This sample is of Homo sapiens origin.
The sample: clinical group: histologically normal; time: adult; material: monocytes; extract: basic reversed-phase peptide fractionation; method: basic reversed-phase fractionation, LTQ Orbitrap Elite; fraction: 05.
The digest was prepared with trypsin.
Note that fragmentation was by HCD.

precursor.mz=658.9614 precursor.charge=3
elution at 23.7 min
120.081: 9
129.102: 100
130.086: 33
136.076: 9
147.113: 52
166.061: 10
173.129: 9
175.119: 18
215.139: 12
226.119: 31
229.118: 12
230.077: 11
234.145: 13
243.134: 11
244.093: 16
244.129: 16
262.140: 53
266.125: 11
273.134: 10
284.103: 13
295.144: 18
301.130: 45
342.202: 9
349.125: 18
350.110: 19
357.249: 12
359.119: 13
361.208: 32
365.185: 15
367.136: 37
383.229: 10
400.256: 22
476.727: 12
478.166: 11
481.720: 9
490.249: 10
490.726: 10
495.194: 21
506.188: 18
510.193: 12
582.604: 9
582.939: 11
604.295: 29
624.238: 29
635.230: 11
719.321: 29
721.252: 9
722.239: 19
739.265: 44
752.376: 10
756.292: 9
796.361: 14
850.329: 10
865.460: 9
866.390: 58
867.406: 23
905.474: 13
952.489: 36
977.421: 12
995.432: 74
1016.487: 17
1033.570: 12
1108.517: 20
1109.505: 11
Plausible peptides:
#1 NN(+0.98)HQEDKIEFDNEVDK: more likely than not
#2 N(+0.98)NHQEDKIEFDNEVDK: less likely
Positional isomers that this scan does not fully resolve.
From protein: Receptor-type tyrosine-protein phosphatase C (PTPRC, P08575)
Protein's organism: Homo sapiens
Measured neutral mass: 1973.862 Da
Labelled peaks (first sequence):
mz,ion
147.11,y1
262.14,y2
361.21,y3
490.25,y4
604.30,y5
719.32,y6
866.39,y7
995.43,y8
1108.52,y9
582.60,y14+++
230.08,b2
367.14,b3
495.19,b4
624.24,b5
739.27,b6
490.73,b8++
129.10,y1-H2O
130.09,y1-NH3
244.13,y2-H2O
977.42,y8-H2O
796.36,y13-NH3++
349.13,b3-H2O
350.11,b3-NH3
478.17,b4-NH3
721.25,b6-H2O
722.24,b6-NH3
850.33,b7-NH3
481.72,b8-H2O++
215.14,int IE-CO
229.12,int EV
243.13,int IE
244.09,int NE
266.13,int HQ
359.12,int DNE
506.19,int EFDN
510.19,int N(+0.98)HQE
120.08,imm. F
582.94,y14+++ iso1